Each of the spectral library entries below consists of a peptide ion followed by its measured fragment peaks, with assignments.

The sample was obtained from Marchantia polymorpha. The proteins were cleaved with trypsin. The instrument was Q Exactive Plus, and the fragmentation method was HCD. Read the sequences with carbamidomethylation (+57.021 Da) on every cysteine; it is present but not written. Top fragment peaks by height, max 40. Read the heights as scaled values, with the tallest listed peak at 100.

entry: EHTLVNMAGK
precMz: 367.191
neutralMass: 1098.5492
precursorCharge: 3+
mz: [104.053, 110.071, 129.102, 130.086, 147.112, 175.085, 186.123, 187.107, 204.134, 218.121, 221.103, 227.126, 229.063, 239.113, 246.090, 249.097, 267.108, 267.655, 275.171, 306.118, 324.130, 332.134, 350.145, 362.181, 380.191, 406.211, 417.230, 435.233, 437.212, 445.218, 453.248, 463.229, 481.240, 503.227, 506.270, 520.254, 521.239, 580.307, 694.356, 720.365]
relInt: [39, 11, 52, 23, 38, 8, 25, 8, 94, 13, 9, 11, 8, 8, 10, 25, 61, 11, 100, 8, 8, 14, 76, 11, 8, 37, 8, 14, 11, 14, 9, 49, 41, 33, 11, 29, 27, 17, 10, 15]
label: ["imm(M)", "imm(H)", "y1-H2O", "y1-NH3", "y1", null, "y2-H2O", "y2-NH3", "y2", null, null, null, null, "a2", "int. NM", "b2-H2O", "b2", null, "y3", null, null, null, "b3-H2O", null, null, "y4", "y8++", null, null, null, "a4", "b4-H2O", "b4", "y5-NH3", null, "y5", null, "b5", "b6", null]
Assignment confidence: secure, 99%

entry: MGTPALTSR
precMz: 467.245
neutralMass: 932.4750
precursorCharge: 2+
mz: [104.053, 113.071, 136.076, 141.102, 153.102, 159.076, 161.074, 169.097, 175.119, 181.097, 189.069, 199.107, 235.144, 244.112, 246.090, 252.134, 262.122, 262.151, 282.181, 290.117, 322.690, 355.201, 363.198, 364.208, 373.214, 392.719, 458.233, 476.283, 547.320, 555.322, 556.325, 627.348, 642.355, 644.372, 669.368, 670.371, 701.385, 745.424, 784.432, 802.442]
relInt: [30, 4, 8, 9, 7, 7, 5, 14, 6, 6, 32, 2, 4, 11, 2, 10, 2, 5, 3, 22, 68, 3, 16, 35, 5, 13, 4, 34, 40, 3, 3, 4, 2, 100, 2, 3, 2, 4, 7, 27]
label: ["imm(M)", null, null, "int. PA-CO", null, "int. GT", "a2", "int. PA", "y1", "int. TP-H2O", "b2", "int. TP", null, null, null, null, "a3", "y2", "int. PAL", "b3", "y6++", null, "y3", "y7-H2O++", "y7++", "y8-H2O++", null, "y4", "y5", null, null, "y6-NH3", null, "y6", null, null, null, "y7", "y8-H2O", "y8"]
Assignment confidence: secure, 99%

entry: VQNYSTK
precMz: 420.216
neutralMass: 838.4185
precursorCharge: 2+
mz: [101.071, 102.055, 104.071, 117.102, 122.081, 129.102, 130.086, 136.076, 147.113, 175.119, 183.113, 194.081, 197.129, 200.139, 211.107, 228.134, 230.151, 243.109, 248.160, 250.118, 278.112, 335.192, 342.177, 347.135, 361.150, 361.676, 370.680, 389.146, 402.245, 448.181, 498.255, 561.274, 594.282, 595.271, 612.298, 705.321, 706.309, 722.345, 723.330, 740.356]
relInt: [6, 5, 8, 58, 7, 27, 13, 16, 28, 6, 6, 10, 7, 5, 31, 41, 9, 6, 28, 18, 19, 41, 5, 5, 5, 20, 5, 7, 7, 5, 22, 7, 5, 15, 100, 5, 5, 15, 75, 60]
label: ["imm(Q)", null, null, null, null, "y1-H2O", "y1-NH3", "imm(Y)", "y1", null, null, null, null, "a2", "b2-NH3", "b2", "y2-H2O", "int. QN", "y2", "int. NY-CO", "int. NY", "y3", "b3", null, null, "y6-H2O++", "y6++", null, null, null, "y4", null, "y5-H2O", "y5-NH3", "y5", null, null, "y6-H2O", "y6-NH3", "y6"]
Assignment confidence: secure, 99%